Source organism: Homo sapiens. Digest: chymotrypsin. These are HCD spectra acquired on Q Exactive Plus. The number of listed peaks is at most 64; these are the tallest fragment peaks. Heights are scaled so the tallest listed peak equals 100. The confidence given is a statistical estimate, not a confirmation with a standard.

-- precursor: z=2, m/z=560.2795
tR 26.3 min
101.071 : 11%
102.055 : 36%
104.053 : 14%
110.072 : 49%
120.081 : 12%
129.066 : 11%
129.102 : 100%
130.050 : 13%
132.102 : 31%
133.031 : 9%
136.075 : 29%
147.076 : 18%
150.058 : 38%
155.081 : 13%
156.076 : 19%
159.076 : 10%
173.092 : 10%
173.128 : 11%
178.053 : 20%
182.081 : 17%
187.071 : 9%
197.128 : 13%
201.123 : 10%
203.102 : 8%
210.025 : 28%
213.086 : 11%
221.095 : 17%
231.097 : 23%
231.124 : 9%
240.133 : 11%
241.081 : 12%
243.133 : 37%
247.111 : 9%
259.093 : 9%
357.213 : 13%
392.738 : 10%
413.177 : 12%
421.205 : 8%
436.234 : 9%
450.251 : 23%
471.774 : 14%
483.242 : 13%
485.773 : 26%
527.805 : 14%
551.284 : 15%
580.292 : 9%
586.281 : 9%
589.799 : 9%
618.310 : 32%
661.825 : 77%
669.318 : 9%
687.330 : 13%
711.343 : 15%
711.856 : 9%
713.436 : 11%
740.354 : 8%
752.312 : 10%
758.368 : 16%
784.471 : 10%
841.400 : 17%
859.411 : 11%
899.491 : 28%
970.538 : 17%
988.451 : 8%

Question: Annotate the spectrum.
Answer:
Q immonium: 101.071
E immonium: 102.055
y1+: 132.102
b2-NH3+: 240.133
y2-H2O+: 243.133
b8-H2O++: 421.205
b5+: 586.281
b6-H2O+: 669.318
b6+: 687.330
b7-H2O+: 740.354
b7+: 758.368
b8-H2O+: 841.400
b8+: 859.411
b9+: 988.451

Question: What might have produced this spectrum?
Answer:
- KQEEATATEL | 99%

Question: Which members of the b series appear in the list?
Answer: b5, b6, b7, b8 and b9.